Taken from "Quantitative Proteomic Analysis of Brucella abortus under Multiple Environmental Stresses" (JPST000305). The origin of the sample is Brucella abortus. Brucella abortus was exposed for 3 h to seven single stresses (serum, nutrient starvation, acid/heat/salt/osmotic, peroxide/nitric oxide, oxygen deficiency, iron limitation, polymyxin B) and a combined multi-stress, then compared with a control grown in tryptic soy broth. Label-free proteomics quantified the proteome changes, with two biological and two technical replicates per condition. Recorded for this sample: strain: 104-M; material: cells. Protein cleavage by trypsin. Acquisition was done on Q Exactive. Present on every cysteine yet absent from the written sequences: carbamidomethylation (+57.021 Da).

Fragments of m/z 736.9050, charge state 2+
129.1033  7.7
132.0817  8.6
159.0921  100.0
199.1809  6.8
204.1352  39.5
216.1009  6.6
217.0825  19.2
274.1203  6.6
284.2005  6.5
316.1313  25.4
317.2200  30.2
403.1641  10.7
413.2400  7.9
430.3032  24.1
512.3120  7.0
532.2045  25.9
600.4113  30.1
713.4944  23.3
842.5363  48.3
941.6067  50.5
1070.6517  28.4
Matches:
  TDWEVELGIIIGK 0.99
Modified residues: none; Monoisotopic mass: 1471.7922 Da; Mass error: +2.2 ppm; Share of listed intensity explained: 93%; From protein: Fumarylacetoacetate hydrolase family protein (BruAb1_0239, Q57FD8); Taxon: Brucella abortus; Observed mass: 1471.795 Da
Fragment annotation: immonium W = 159.0921; y9 = 941.6067; y8 = 842.5363; y2 = 204.1352; y3 = 317.2200; y6 = 600.4113; y10 = 1070.6517; b4 = 532.2045; WE internal = 316.1313; y4 = 430.3032; y7 = 713.4944; b2 = 217.0825; b3 = 403.1641; ELGI internal = 413.2400; y1-H2O = 129.1033; LGI internal = 284.2005